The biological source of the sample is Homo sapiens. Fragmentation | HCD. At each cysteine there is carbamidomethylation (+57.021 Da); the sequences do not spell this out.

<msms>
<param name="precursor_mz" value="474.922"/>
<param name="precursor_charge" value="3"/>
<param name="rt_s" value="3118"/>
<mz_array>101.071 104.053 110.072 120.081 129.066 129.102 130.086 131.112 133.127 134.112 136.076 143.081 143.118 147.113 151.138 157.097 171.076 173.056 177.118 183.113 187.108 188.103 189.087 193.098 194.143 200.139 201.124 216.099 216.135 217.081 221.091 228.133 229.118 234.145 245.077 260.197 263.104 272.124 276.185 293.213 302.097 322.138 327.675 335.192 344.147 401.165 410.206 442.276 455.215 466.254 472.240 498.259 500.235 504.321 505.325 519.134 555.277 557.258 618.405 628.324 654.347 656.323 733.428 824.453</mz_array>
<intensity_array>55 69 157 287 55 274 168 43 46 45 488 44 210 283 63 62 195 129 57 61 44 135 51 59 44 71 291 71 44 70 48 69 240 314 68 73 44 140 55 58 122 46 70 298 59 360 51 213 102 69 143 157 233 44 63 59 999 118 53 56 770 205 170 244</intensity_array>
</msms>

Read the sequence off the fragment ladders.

The uncharged mass of the precursor at m/z 474.922 (3+) is 1421.744 Da.

From the C-terminus, the y series, with water plus one proton (19.018) as its origin:
y1 147.113: +128.095 = K
y2 234.145: +87.032 = S
y3 335.192: +101.047 = T
y4 498.259: +163.067 = Y
y5 555.277: +57.018 = G
y6 654.347: +99.070 = V
y8 824.453: +170.106 = tentatively A + V, or G + L/I, order unknown
Beyond the last y ion, up to the whole peptide (MH+): 598.30 = residues not identified by this step

With a proton (1.007) as the starting point, the b ladder from the N-terminus reads:
b ion 157.097: +156.090 = tentatively R, or G + V, order unknown
b ion 272.124: +115.027 = D
b ion 401.165: +129.041 = E
b ion 500.235: +99.070 = V
b ion 656.323: +156.088 = tentatively R, or G + V, order unknown

Joining the ladders at b 500.235 and y 824.453: 99.07 = V
Joining the ladders at b 656.323 and y 824.453: 57.02 = G
Joining the ladders at b 656.323 and y 654.347: 113.09 = L/I

Sequence with mass gaps: <gap 156.090>DEVVGLVGYTSK. L is written for L/I.

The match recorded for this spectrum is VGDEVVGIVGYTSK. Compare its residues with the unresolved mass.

VG weighs 156.090, for the gap of 156.090.
Calculated mass 1421.740 Da; observed 1421.744 Da.

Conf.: very strong
Interpreted peaks: {"a2+": 129.102, "y1-NH3+": 130.086, "Y immonium": 136.076, "y1+": 147.113, "b2+": 157.097, "int(TS-H2O)": 171.076, "int(GD)": 173.056, "int(TS)": 189.087, "int(GY-CO)": 193.098, "int(EV-CO)": 201.124, "y2-H2O+": 216.135, "int(DE-CO)": 217.081, "int(GY)": 221.091, "int(EV)": 229.118, "y2+": 234.145, "int(DE)": 245.077, "b3+": 272.124, "int(GDE)": 302.097, "int(GYT)": 322.138, "y6++": 327.675, "y3+": 335.192, "int(DEV)": 344.147, "b4+": 401.165, "a5+": 472.240, "y4+": 498.259, "b5+": 500.235, "y5+": 555.277, "y6+": 654.347, "b7+": 656.323, "y8+": 824.453}